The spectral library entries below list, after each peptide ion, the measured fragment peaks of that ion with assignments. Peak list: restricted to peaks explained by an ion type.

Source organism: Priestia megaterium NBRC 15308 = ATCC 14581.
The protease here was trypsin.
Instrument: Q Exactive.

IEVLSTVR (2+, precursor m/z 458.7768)
[72.0814, 20] imm. V,
[74.0606, 3] imm. T,
[84.0451, 6] imm. E-H2O,
[86.0969, 100] imm. L/I,
[102.0553, 6] imm. E,
[158.0935, 2] y_1-NH3,
[173.1284, 10] internal-LS-CO,
[175.1187, 6] y_1,
[183.1123, 2] internal-LS-H2O,
[185.1647, 7] internal-VL-CO,
[201.1236, 4] internal-LS,
[213.1602, 4] internal-VL,
[215.1388, 35] a_2,
[243.1334, 24] b_2,
[342.2026, 2] b_3,
[462.2655, 5] y_4,
[575.3518, 2] y_5,
[674.4188, 2] y_6
Posterior probability: 98%

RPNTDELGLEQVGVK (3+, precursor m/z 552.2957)
[129.1023, 80] y_1-H2O,
[130.0864, 42] y_1-NH3,
[147.1127, 47] y_1,
[254.1607, 18] b_2,
[285.1558, 11] internal-QVG,
[303.2032, 32] y_3,
[402.2700, 24] y_4,
[414.1955, 7] internal-EQVG,
[513.3046, 12] y_5-NH3,
[530.3342, 6] y_5,
[566.2713, 9] b_5-H2O,
[567.2532, 6] b_5-NH3,
[584.2784, 84] b_5,
[641.3630, 15] y_6-H2O,
[659.3691, 34] y_6,
[685.3251, 17] a_6,
[713.3200, 100] b_6,
[829.4794, 32] y_8,
[855.4312, 7] a_8,
[883.4239, 42] b_8
Posterior probability: 95%

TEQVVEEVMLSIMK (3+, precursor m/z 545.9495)
[129.1023, 100] y_1-H2O,
[130.0863, 80] y_1-NH3,
[147.1127, 89] y_1,
[203.1029, 17] a_2,
[213.0869, 23] b_2-H2O,
[231.0974, 35] b_2,
[278.1531, 46] y_2,
[359.1542, 85] b_3,
[440.2154, 9] b_4-H2O,
[458.2254, 26] b_4,
[478.2686, 90] y_4,
[591.3545, 51] y_5,
[722.3938, 49] y_6
Posterior probability: 99%

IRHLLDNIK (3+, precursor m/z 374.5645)
[84.0813, 25] imm. K-NH3,
[86.0969, 100] imm. L/I,
[87.0557, 4] imm. N,
[110.0715, 6] imm. H,
[112.0871, 2] imm. R-NH3,
[129.1022, 15] y_1-H2O,
[130.0863, 13] y_1-NH3,
[147.1127, 9] y_1,
[204.1298, 2] b_3^2,
[253.1649, 9] b_2-NH3,
[270.1921, 9] b_2,
[343.1612, 4] internal-LDN,
[357.2148, 2] y_3-NH3,
[379.2566, 2] a_3,
[407.2506, 11] b_3,
[489.2674, 3] y_4,
[492.3403, 3] a_4,
[520.3343, 6] b_4,
[602.3497, 2] y_5,
[748.4473, 3] b_6,
[862.4918, 3] b_7
Posterior probability: 99%

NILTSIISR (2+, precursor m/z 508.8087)
[86.0969, 54] imm. L/I,
[87.0558, 2] a_1,
[175.1188, 4] y_1,
[187.1440, 1] internal-LT-CO,
[200.1393, 100] a_2,
[211.1081, 1] b_2-NH3,
[215.1398, 2] internal-LT,
[228.1342, 16] b_2,
[245.1249, 1] y_2-NH3,
[262.1509, 3] y_2,
[323.2084, 2] b_3-H2O,
[324.1926, 1] b_3-NH3,
[341.2188, 3] b_3,
[375.2343, 3] y_3,
[488.3197, 2] y_4,
[575.3510, 4] y_5,
[676.3987, 4] y_6,
[789.4805, 5] y_7
Posterior probability: 99%

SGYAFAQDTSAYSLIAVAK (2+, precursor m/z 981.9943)
[136.0756, 100] imm. Y,
[143.1179, 2] internal-AV-CO,
[147.1125, 9] y_1,
[159.0764, 2] internal-SA,
[171.1128, 4] internal-AV,
[191.1178, 13] internal-AF-CO,
[193.0967, 9] internal-GY-CO,
[200.1030, 4] internal-AQ,
[200.1395, 7] y_2-H2O,
[207.1129, 6] internal-YA-CO,
[218.1500, 20] y_2,
[219.1130, 17] internal-AF,
[221.0929, 5] internal-GY,
[235.1076, 11] internal-YA,
[244.0926, 6] internal-QD,
[290.1151, 14] b_3-H2O,
[292.1296, 6] internal-GYA,
[308.1234, 55] b_3,
[314.2068, 4] internal-SLI,
[317.2184, 7] y_3,
[347.1714, 5] internal-FAQ,
[351.1653, 10] a_4,
[361.1512, 14] b_4-H2O,
[379.1613, 14] b_4,
[388.2553, 28] y_4,
[453.2129, 6] internal-YAFA,
[462.1940, 5] internal-FAQD,
[498.2325, 3] a_5,
[501.3399, 12] y_5,
[508.2212, 8] b_5-H2O,
[526.2273, 9] b_5,
[579.2520, 7] b_6-H2O,
[614.4205, 6] y_6,
[701.4556, 9] y_7,
[864.5176, 6] y_8,
[935.5526, 7] y_9,
[1022.5835, 7] y_10,
[1123.6324, 12] y_11,
[1238.6512, 7] y_12,
[1349.6910, 6] y_13-NH3,
[1437.7426, 9] y_14
Posterior probability: 99%